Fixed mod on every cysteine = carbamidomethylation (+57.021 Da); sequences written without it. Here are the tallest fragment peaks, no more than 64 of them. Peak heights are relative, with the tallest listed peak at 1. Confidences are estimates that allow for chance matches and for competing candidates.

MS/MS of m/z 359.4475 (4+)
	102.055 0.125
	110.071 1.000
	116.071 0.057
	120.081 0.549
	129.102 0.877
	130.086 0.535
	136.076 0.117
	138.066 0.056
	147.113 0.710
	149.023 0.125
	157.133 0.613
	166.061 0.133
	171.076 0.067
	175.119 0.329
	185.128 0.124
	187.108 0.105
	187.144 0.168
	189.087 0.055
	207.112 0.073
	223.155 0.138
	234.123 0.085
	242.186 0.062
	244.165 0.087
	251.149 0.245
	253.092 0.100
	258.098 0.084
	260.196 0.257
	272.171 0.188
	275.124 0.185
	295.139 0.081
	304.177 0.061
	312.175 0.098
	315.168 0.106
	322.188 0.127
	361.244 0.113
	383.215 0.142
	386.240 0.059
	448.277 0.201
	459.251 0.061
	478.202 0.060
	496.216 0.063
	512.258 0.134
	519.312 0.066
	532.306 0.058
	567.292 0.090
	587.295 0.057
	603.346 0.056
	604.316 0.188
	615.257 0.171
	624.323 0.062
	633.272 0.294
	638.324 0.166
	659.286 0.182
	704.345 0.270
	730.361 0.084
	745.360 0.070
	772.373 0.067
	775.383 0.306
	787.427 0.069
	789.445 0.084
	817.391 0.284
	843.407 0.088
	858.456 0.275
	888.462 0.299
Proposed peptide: ALHHDKDVASTLK
Match confidence: confident
Runners-up: none in contention
Modified residues: none
Molecular formula: C62H103N19O20
Calculated mass: 1433.7627 Da
Mass error: -1.2 ppm
Matched intensity: 44%
Backbone bonds with an ion: 9 of 12
From protein: Dynein light chain (c3412_g1_i1, A0A146MGF5)
Organism: Schistosoma mansoni
Measured neutral mass: 1433.761 Da
Ion assignments:
H immonium: 110.071
y1-H2O: 129.102
y1-NH3: 130.086
y1: 147.113
a2: 157.133
b2: 185.128
y2-H2O: 242.186
y2: 260.196
b3-H2O: 304.177
b3: 322.188
y3: 361.244
y4: 448.277
b4: 459.251
internal-HDKD: 496.216
y5: 519.312
b7: 817.391

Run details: Derived from Schistosoma mansoni. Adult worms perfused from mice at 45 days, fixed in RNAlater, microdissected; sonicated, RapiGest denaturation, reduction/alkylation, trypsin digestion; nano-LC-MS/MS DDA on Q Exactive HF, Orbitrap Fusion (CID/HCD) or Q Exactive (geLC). Sample conditions: material: male posterior third (back end); time: adult, 45 days after mouse infection; sex: male. The protease used was trypsin.